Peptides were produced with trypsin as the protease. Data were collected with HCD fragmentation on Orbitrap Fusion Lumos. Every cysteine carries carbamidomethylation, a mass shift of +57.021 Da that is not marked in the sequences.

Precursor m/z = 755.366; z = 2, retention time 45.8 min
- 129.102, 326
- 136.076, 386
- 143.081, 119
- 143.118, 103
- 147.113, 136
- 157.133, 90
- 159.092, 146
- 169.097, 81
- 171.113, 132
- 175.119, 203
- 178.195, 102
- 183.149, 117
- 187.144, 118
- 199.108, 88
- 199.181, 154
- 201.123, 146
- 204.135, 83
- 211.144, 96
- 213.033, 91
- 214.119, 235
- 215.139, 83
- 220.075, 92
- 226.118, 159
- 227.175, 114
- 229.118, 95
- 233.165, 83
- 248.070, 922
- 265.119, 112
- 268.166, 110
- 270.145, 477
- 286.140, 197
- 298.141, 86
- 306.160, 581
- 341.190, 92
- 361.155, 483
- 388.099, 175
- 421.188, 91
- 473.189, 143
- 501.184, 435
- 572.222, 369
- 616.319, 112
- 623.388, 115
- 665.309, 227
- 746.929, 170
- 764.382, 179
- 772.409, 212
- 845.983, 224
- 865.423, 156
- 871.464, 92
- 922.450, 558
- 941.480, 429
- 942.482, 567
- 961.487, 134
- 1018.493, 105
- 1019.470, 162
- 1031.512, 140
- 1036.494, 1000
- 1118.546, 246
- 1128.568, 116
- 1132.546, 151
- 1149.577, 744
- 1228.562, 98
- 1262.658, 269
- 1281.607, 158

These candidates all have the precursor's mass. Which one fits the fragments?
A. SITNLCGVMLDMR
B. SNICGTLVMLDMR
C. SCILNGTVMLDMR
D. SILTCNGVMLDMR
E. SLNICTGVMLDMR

Choose C, SCILNGTVMLDMR.

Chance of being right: 0.99
Identified fragments: 175.119 is y1+, 199.181 is IL-CO internal, 201.123 is TV internal, 220.075 is a2+, 227.175 is IL internal, 229.118 is LD internal, 248.070 is b2+, 306.160 is y2+, 361.155 is b3+, 421.188 is y3+, 665.309 is y5+, 764.382 is y6+, 865.423 is y7+, 922.450 is y8+, 1018.493 is y9-H2O+, 1019.470 is y9-NH3+, 1036.494 is y9+, 1132.546 is y10-NH3+, 1149.577 is y10+, 1262.658 is y11+